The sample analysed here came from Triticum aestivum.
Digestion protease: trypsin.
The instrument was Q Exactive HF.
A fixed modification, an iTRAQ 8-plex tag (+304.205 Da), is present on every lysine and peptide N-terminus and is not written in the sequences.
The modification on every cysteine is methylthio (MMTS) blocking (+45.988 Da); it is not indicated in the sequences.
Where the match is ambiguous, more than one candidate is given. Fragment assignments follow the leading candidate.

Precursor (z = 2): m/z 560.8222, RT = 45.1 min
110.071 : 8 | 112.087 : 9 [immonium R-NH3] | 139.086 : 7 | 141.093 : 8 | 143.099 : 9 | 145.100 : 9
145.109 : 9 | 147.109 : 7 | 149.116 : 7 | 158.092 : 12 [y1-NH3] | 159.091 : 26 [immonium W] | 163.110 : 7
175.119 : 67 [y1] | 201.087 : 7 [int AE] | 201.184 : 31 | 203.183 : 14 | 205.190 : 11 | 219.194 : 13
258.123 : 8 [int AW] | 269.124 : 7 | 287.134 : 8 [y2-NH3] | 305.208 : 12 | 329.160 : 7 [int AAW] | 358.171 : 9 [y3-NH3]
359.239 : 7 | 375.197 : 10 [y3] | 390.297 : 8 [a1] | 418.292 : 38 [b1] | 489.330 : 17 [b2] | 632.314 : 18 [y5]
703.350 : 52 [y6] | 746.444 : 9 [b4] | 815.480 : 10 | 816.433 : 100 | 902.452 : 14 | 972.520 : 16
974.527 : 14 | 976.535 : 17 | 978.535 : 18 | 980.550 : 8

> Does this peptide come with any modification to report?
No modifications to list.

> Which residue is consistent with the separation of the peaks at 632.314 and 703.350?
For a gap of 71.036, the match is alanine (A), with residue mass 71.037.

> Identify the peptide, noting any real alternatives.
- LAAWAER (probable)

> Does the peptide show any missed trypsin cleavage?
No missed sites.

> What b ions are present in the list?
b1, b2 and b4.